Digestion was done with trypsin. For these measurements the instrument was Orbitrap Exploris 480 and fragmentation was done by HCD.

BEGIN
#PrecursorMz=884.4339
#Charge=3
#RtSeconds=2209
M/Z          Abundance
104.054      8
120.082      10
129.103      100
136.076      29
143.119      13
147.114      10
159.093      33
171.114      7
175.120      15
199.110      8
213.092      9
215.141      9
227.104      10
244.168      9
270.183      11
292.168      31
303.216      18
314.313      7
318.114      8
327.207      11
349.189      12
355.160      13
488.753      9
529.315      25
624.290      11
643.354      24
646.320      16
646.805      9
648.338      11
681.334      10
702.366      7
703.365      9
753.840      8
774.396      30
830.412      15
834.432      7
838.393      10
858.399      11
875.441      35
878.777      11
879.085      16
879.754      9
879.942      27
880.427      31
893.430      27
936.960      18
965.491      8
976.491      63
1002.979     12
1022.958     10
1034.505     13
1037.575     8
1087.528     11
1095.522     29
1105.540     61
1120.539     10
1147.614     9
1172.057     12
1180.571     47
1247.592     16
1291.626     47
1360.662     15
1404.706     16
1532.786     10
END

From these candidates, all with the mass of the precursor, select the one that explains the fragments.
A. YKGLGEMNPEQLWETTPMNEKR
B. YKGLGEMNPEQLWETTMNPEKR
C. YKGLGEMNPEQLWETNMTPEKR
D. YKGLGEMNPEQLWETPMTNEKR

YKGLGEMNPEQLWETTMNPEKR, choice B.

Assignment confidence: 0.99
Explained peaks:
* 104.054 = immonium M
* 136.076 = immonium Y
* 143.119 = internal GL-CO
* 159.093 = immonium W
* 171.114 = internal GL
* 175.120 = y1
* 199.110 = internal PE-CO
* 227.104 = internal PE
* 292.168 = b2
* 303.216 = y2
* 318.114 = internal GEM
* 349.189 = b3
* 488.753 = y8++
* 529.315 = y4
* 624.290 = b11++
* 643.354 = y5
* 646.320 = y10++
* 648.338 = b6
* 774.396 = y6
* 838.393 = b14++
* 858.399 = y7-NH3
* 875.441 = y7
* 879.942 = y14++
* 880.427 = b15-NH3++
* 893.430 = b8
* 936.960 = y15++
* 976.491 = y8
* 1087.528 = y9-H2O
* 1095.522 = y18++
* 1105.540 = y9
* 1172.057 = y20-NH3++
* 1180.571 = y20++
* 1247.592 = b11
* 1291.626 = y10
* 1360.662 = b12
* 1404.706 = y11
* 1532.786 = y12